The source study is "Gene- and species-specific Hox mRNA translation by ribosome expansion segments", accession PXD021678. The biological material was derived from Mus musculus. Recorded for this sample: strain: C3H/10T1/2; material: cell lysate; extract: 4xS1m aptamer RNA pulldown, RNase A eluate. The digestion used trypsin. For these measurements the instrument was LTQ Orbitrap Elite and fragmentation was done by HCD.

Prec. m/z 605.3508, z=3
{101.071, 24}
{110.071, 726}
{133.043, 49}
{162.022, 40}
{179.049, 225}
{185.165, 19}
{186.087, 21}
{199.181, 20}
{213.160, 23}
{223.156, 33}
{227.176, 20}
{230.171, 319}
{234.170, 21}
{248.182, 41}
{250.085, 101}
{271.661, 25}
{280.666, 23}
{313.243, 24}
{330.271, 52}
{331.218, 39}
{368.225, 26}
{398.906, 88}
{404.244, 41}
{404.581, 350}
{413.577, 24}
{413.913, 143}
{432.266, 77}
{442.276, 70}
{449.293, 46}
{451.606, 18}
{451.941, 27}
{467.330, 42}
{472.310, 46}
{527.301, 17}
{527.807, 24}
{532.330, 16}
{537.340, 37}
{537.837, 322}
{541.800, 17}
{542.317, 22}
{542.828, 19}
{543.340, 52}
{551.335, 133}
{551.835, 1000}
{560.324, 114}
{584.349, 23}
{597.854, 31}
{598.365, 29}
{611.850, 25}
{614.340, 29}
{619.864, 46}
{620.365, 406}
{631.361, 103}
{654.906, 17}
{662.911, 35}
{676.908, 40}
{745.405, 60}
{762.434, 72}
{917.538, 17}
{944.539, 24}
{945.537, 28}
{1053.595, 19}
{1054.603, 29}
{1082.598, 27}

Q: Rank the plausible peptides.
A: {"(+229.16)-TTQANK(+229.16)HIIVAC(+57.02)": "99%"}

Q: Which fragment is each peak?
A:
  101.071 imm(Q)
  110.071 imm(H)
  133.043 imm(C(cam))
  179.049 y1
  185.165 internal IV-CO
  186.087 internal AN
  199.181 internal II-CO
  213.160 internal IV
  227.176 internal II
  230.171 intact tag
  250.085 y2
  331.218 b1
  432.266 b2
  472.310 internal NK(+229.16)
  532.330 a3
  542.317 b3-H2O
  542.828 b6-H2O^2+
  551.835 b6^2+
  560.324 b3
  611.850 b7-NH3^2+
  614.340 b4-NH3
  620.365 b7^2+
  631.361 b4
  676.908 b8^2+
  745.405 b5

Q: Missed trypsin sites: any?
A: 1, C-terminal to K6.